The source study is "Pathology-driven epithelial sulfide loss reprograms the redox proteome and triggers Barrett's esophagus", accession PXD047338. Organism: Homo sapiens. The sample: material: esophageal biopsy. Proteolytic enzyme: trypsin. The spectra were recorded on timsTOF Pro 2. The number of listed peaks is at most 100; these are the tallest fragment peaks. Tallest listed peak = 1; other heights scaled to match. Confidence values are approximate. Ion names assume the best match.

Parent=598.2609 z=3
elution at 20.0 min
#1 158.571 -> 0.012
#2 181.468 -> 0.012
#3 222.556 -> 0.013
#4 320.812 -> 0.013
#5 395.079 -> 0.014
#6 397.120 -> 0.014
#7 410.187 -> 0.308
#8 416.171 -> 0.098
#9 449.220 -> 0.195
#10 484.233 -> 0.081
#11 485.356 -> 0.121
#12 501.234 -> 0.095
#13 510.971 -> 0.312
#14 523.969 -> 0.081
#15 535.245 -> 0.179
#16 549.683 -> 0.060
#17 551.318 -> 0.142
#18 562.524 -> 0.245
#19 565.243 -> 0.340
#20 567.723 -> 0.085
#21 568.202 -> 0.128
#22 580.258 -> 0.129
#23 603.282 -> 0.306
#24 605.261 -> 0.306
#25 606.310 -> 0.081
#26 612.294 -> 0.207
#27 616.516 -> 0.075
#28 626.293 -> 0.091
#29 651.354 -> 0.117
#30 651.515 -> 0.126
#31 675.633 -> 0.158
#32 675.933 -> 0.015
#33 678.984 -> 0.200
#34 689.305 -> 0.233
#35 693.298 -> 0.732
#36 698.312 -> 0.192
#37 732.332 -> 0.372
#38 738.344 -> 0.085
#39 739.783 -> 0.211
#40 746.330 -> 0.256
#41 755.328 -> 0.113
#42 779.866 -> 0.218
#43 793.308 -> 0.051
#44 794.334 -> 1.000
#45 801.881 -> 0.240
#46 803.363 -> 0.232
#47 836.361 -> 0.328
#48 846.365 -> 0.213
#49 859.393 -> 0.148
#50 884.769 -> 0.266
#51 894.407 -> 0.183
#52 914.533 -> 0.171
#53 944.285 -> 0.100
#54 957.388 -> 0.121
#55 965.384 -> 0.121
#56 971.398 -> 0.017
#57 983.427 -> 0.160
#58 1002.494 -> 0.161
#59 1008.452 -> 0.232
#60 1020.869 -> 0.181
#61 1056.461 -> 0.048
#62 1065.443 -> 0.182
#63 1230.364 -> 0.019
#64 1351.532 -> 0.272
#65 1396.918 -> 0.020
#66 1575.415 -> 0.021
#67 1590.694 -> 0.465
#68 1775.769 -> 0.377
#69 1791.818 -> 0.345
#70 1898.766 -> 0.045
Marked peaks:
565.243: y(4)
693.298: y(5)
794.334: y(6)
957.388: y(7)
689.305: y(10) 2+
746.330: y(11) 2+
1590.694: y(12)
416.171: b(4)
836.361: b(7)
410.187: b(7)-NH3 2+
535.245: NKEY internal
Sequence: SDVNKEYYTQNM[Oxidation]ER - 90%
Monoisotopic mass: 1791.7734 Da
Precursor mass error: -7.0 ppm
Bonds covered: 7 of 13
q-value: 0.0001
Source protein: Pre-mRNA-splicing factor RBM22 (RBM22, Q9NW64)
Location: 110-123
Taxon: Homo sapiens